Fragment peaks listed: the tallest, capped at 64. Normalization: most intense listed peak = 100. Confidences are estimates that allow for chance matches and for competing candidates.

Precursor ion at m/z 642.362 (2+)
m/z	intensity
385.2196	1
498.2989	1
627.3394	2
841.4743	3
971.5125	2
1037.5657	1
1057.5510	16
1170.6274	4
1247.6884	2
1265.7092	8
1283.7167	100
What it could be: {"LLSEK[hydroxyisobutyryl]EIHTK": 0.90}
PTMs: hydroxyisobutyrylation on K5
Molecular formula: C57H98N14O19
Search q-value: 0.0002
Source protein: Nucleoprotein TPR (Tpr, F6ZDS4)
Organism: Mus musculus
Precursor neutral mass: 1282.709 Da
Labelled peaks:
* 385.2196 = y(3)
* 498.2989 = y(4)
* 627.3394 = y(5)
* 841.4743 = y(6)
* 1057.5510 = y(8)
* 1170.6274 = y(9)
* 1283.7167 = precursor

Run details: The sample is from Mus musculus. Recorded for this sample: material: kidney. enzyme=trypsin. These spectra were measured on timsTOF Pro. These are deconvoluted peaks, so an ion of higher charge, the precursor included, can appear at its 1+ m/z.